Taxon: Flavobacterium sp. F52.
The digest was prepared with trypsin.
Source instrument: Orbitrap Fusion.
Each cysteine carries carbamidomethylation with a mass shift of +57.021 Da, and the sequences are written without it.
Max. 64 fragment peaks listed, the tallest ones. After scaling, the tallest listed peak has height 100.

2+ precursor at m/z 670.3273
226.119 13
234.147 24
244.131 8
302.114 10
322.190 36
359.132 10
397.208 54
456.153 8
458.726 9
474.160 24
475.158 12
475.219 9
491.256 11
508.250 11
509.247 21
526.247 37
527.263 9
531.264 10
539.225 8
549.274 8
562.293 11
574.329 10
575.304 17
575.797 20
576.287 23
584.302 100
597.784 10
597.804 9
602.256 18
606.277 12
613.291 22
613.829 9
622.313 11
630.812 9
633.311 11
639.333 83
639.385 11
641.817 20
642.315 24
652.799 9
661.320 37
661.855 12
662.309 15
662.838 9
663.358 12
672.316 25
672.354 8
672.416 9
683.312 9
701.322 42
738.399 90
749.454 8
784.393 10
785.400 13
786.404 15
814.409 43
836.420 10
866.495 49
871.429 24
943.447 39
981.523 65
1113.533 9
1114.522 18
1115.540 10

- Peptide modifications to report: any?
  No, none.

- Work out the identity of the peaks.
  y2 +SK at 234.147 | y3 +Y at 397.208 | y4 +E at 526.247 | y5 +L at 639.333 | y6 +V at 738.399 | y7 +K at 866.495 | y8 +D at 981.523 | y9++ +W at 584.302 | y10++ +D at 641.817 | b3 +GDW at 359.132 | b4 +D at 474.160 | b5 +K at 602.256 | b6 +V at 701.322 | b7 +L at 814.409 | b8 +E at 943.447 | y5-NH3 at 622.313 | y9-H2O++ at 575.304 | y9-NH3++ at 575.797 | y10-NH3++ at 633.311 | b4-H2O at 456.153 | b6-H2O at 683.312 | prec-H2O++ at 661.320 | int(DW) at 302.114 | y10++ 13C at 642.315

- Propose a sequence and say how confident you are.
  GDWDKVLEYSK
Estimated confidence: 99%